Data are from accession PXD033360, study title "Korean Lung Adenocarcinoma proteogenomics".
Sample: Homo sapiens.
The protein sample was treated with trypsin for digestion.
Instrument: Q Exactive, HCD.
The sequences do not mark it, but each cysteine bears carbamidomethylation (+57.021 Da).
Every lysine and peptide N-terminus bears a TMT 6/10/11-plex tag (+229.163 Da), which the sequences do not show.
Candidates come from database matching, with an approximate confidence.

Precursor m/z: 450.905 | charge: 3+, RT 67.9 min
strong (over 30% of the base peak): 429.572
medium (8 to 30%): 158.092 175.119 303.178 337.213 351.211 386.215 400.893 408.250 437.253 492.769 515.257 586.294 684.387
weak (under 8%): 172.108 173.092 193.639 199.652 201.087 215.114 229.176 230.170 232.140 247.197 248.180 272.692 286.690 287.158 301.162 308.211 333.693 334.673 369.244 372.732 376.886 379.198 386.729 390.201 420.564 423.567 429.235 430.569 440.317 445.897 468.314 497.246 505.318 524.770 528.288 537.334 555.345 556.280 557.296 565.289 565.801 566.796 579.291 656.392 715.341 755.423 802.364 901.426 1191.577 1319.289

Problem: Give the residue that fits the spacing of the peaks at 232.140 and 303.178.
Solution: A residue mass of 71.037, that of alanine (A), matches the observed gap of 71.038.

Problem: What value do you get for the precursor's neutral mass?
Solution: Result 1349.693 Da; calc: (m/z − 1.00728) × 3.

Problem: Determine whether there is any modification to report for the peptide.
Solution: Yes. Present: oxidation on M7.

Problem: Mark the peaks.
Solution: 175.119 is y1 | 232.140 is y2 | 303.178 is y3 | 193.639 is b1(2+) | 286.690 is b3(2+) | 351.211 is b4(2+) | 386.729 is b5(2+) | 524.770 is b7(2+) | 158.092 is y1-NH3 | 215.114 is y2-NH3 | 386.215 is y4-CH4SO | 515.257 is y5-CH4SO | 586.294 is y6-CH4SO | 715.341 is y7-CH4SO | 802.364 is y8-CH4SO | 468.314 is b2-NH3 | 555.345 is b3-NH3 | 684.387 is b4-NH3 | 755.423 is b5-NH3 | 429.572 is precursor-CH4SO(3+) | 230.170 is cleaved tag

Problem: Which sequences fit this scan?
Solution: RVSEAEM[Oxidation]AGR - very strong

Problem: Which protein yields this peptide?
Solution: Fibulin-2 (FBLN2, P98095), residues 576 to 585.